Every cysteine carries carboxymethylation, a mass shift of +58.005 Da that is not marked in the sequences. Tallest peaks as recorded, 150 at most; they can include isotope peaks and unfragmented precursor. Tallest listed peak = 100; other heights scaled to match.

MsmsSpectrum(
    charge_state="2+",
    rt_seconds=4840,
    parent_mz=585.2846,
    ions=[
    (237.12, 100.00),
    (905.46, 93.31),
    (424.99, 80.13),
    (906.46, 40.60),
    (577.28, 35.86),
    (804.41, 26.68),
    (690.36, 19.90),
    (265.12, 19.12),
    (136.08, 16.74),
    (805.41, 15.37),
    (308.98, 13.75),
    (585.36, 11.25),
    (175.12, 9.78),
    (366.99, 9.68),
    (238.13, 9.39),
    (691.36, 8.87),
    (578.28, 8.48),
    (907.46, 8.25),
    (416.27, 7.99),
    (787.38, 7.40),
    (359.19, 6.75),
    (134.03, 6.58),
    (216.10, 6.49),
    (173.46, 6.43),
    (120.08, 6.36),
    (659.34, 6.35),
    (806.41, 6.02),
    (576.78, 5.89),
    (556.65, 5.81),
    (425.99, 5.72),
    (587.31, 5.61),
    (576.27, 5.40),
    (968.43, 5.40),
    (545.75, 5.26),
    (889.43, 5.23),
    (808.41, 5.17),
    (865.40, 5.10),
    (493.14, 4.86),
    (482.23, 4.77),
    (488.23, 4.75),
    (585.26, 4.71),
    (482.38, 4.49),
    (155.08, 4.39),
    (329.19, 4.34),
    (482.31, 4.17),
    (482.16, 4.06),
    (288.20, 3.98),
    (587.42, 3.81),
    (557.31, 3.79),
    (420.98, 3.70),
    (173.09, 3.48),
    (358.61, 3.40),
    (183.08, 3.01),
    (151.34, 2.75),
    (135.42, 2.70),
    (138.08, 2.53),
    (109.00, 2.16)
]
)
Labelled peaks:
* 175.12 = y1+
* 288.20 = y2+
* 416.27 = y3+
* 577.28 = y4+
* 690.36 = y5+
* 804.41 = y6+
* 905.46 = y7+
* 265.12 = b2+
* 787.38 = y6-NH3+
* 237.12 = a2+
* 576.27 = prec-H2O++
* 216.10 = int TN
* 136.08 = immonium Y
* 238.13 = a2+ iso1
* 578.28 = y4+ iso1
* 691.36 = y5+ iso1
* 805.41 = y6+ iso1
* 806.41 = y6+ iso2
* 906.46 = y7+ iso1
* 907.46 = y7+ iso2
Possible peptides:
  TYTNLCQLR, 99%
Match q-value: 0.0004
Precursor neutral mass: 1168.555 Da

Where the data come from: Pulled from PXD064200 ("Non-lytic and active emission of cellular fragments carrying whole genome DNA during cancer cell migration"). The sample derives from Mus musculus. The proteins underwent trypsin digestion. The measurements were made on Orbitrap Fusion.